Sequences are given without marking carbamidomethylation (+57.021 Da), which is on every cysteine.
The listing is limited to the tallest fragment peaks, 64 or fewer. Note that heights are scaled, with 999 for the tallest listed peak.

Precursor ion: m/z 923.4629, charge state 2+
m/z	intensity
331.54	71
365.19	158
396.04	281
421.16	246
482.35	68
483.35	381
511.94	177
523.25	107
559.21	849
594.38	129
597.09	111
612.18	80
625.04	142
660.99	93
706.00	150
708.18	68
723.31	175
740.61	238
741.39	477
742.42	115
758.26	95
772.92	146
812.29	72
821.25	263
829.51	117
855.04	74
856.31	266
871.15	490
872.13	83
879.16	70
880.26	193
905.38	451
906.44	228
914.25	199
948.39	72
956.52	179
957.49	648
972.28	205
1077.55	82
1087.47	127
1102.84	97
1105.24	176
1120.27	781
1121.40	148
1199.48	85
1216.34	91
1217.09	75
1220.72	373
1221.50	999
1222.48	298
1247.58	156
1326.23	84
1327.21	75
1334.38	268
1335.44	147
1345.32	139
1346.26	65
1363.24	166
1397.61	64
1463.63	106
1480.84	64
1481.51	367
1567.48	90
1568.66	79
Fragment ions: 483.35 -> y4; 612.18 -> y5 +E; 856.31 -> y7 +DE; 957.49 -> y8 +T; 1120.27 -> y9 +Y; 1221.50 -> y10 +T; 1334.38 -> y11 +I; 1481.51 -> y12 +F; 821.25 -> y13^2 +C; 365.19 -> b3 +GFC; 511.94 -> b4 +F; 625.04 -> b5 +I; 1105.24 -> b9; 1363.24 -> b11 +EE; 723.31 -> y6-H2O; 1463.63 -> y12-H2O; 812.29 -> y13-H2O^2; 708.18 -> b6-H2O; 871.15 -> b7-H2O; 972.28 -> b8-H2O; 1216.34 -> b10-H2O; 1345.32 -> b11-H2O; 597.09 -> a5; 741.39 -> y6 or y12^2; 914.25 -> precursor-H2O^2; 872.13 -> b7-H2O iso1; 1121.40 -> y9 iso1; 1222.48 -> y10 iso1; 1335.44 -> y11 iso1; 1346.26 -> b11-H2O iso1
Peptide candidates:
  GFCFITYTDEEPVK(+6.02)K(+6.02) (99%)
Modifications: a heavy SILAC label on K14 and a heavy SILAC label on K15
Backbone bonds with an ion: 10 of 14
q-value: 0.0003
From protein: Heterogeneous nuclear ribonucleoprotein D-like (Hnrnpdl, Q9Z130)
Protein positions: 156-170
Taxon: Mus musculus
Observed mass: 1844.911 Da
Order taken from the database: G1-F2, P12-K15

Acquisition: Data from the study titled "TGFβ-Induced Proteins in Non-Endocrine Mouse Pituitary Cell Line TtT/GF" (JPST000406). The sample under study is from Mus musculus. Sample details: strain: TtT/GF; material: cultured cells; silac mix: vehicle (light) and SB431542 TGFβ receptor I inhibitor (heavy); fraction: fraction 5. Cleaved with trypsin. Acquisition instrument: LTQ Orbitrap. MS2 resolution: low (0.5 m/z tolerance).